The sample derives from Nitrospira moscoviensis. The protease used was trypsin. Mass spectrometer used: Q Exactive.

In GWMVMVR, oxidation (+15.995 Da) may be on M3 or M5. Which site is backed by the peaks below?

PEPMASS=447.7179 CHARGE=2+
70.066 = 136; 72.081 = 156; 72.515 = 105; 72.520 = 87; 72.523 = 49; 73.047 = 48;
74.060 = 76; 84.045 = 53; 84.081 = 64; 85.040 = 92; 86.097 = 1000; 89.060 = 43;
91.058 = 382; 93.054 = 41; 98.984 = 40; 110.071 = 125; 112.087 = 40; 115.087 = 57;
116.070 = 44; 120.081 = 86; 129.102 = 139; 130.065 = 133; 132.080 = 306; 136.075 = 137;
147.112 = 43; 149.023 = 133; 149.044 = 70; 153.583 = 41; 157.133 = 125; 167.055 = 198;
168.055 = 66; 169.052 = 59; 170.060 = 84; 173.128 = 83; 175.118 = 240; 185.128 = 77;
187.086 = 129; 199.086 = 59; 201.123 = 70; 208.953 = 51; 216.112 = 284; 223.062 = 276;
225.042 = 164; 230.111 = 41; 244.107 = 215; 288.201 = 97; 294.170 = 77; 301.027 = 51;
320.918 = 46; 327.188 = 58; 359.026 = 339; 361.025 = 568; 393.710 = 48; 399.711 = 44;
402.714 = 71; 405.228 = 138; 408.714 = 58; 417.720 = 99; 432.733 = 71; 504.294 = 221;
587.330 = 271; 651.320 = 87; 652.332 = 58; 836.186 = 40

With the modification on M3 there is a fit to y3 at 405.228 and y4 at 504.294; with it on M5 there is not. The peptide is GWM[Oxidation]VMVR, with the modification on M3.

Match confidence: 98%
Peak labels:
175.118: y1
405.228: y3
504.294: y4
244.107: b2
587.330: y5-CH4SO
216.112: a2
72.081: imm V
112.087: imm R-NH3